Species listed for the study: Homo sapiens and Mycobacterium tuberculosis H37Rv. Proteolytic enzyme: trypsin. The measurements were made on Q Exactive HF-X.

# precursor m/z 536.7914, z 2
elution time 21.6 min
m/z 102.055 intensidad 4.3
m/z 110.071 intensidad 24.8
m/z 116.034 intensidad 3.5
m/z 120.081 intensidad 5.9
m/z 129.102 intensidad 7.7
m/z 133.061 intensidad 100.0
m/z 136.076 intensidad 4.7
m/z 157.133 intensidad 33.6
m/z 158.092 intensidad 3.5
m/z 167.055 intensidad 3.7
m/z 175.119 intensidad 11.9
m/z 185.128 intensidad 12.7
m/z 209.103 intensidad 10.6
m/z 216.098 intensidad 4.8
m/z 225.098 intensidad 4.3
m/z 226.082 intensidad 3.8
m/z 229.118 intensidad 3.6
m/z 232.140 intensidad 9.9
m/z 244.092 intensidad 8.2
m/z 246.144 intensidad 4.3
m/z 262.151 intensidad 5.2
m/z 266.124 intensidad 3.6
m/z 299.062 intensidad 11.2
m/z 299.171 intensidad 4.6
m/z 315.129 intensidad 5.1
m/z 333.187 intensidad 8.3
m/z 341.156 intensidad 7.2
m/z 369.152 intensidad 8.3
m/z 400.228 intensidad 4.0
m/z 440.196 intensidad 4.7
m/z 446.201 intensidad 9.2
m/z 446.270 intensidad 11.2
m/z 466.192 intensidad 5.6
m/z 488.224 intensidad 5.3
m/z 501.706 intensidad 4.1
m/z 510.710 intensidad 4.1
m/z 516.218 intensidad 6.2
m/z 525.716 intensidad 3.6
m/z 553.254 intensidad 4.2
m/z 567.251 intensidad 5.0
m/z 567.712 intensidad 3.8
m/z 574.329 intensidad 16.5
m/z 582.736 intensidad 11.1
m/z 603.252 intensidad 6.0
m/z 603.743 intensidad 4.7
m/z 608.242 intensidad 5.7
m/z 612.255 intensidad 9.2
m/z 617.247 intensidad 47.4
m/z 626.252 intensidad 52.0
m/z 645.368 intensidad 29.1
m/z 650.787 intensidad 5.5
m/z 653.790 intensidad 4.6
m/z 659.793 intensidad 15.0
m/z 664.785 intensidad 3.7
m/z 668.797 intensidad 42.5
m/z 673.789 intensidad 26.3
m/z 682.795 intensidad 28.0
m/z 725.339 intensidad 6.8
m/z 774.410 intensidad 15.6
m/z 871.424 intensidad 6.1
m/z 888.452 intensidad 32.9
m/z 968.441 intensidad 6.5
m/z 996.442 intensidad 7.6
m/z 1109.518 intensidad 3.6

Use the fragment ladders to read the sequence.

The precursor's neutral mass is 1071.568 Da, given m/z 536.7914 and charge 2+.

y series from the C-terminal end, starting value H2O + H+ (19.018):
y1 175.119: +156.101 = R
y2 262.151: +87.032 = S
y3 333.187: +71.036 = A
y4 446.270: +113.083 = L/I
y5 574.329: +128.059 = Q
y6 645.368: +71.039 = A
y7 774.410: +129.042 = E
y8 888.452: +114.042 = N
Subtract the last y ion from the whole peptide (MH+): 184.12 = a mass that would fit A + L/I

b series, read from the N-terminus, beginning at a proton (1.007):
b2 185.128: +184.121 = a mass that would fit A + L/I
b3 299.171: +114.043 = N

These singly charged ions give only part of the sequence: [184.121]NEAQLASR. L is written for L/I.

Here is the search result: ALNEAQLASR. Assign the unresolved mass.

AL accounts for the 184.121 gap (calc. 184.121).
Calculated mass 1071.567 Da; observed 1071.568 Da.

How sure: very strong
Fragment assignments:
ion	m/z
immonium E	102.055
a2	157.133
y1-NH3	158.092
y1	175.119
b2	185.128
y2	262.151
b3	299.171
internal NEA	315.129
y3	333.187
y4	446.270
y5	574.329
y6	645.368
y7	774.410
y8-NH3	871.424
y8	888.452